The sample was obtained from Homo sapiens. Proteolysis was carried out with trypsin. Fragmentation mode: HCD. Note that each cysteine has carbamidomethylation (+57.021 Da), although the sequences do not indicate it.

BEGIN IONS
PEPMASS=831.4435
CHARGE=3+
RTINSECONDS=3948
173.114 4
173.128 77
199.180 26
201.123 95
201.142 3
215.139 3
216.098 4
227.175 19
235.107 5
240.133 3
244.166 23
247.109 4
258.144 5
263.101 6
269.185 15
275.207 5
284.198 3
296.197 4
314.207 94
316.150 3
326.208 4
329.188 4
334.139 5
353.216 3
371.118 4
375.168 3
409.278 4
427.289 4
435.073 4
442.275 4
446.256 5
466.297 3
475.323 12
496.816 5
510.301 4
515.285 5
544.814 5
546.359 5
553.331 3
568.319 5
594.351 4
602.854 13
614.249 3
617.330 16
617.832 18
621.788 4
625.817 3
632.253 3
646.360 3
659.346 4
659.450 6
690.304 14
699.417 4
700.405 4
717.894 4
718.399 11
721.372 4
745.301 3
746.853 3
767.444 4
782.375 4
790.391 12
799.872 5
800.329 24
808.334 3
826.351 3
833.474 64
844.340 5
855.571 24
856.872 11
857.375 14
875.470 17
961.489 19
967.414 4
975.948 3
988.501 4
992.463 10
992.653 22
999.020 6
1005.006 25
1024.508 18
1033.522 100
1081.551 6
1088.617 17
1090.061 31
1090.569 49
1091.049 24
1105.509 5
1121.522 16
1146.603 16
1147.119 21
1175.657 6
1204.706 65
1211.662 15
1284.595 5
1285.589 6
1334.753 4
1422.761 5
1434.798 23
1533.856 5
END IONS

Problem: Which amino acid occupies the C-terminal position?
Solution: K (lysine).

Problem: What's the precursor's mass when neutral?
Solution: Computed: 2491.309 Da. Method: (m/z − 1.00728) × 3.

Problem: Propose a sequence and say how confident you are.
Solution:
- SILLGSGDSEVTEPDHPVLASIKK | confident, 99%

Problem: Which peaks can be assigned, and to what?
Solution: {"a2": 173.128, "internal IL-CO": 199.180, "b2": 201.123, "internal IL": 227.175, "internal LGS-H2O": 240.133, "internal LGS": 258.144, "y2": 275.207, "internal LLG": 284.198, "b3-H2O": 296.197, "b3": 314.207, "internal SEV": 316.150, "b4-H2O": 409.278, "b4": 427.289, "b5-H2O": 466.297, "y4": 475.323, "y9++": 496.816, "y5": 546.359, "b6-H2O": 553.331, "y11-NH3++": 594.351, "y11++": 602.854, "internal PDHPVL": 659.346, "y6": 659.450, "y13++": 717.894, "y14++": 767.444, "y8": 855.571, "y16++": 875.470, "y18++": 961.489, "y19++": 1005.006, "y20-H2O++": 1024.508, "y20++": 1033.522, "y21-NH3++": 1081.551, "y21++": 1090.061, "y21++ isotope": 1090.569, "y22++": 1146.603, "y11": 1204.706, "y13": 1434.798, "y14": 1533.856}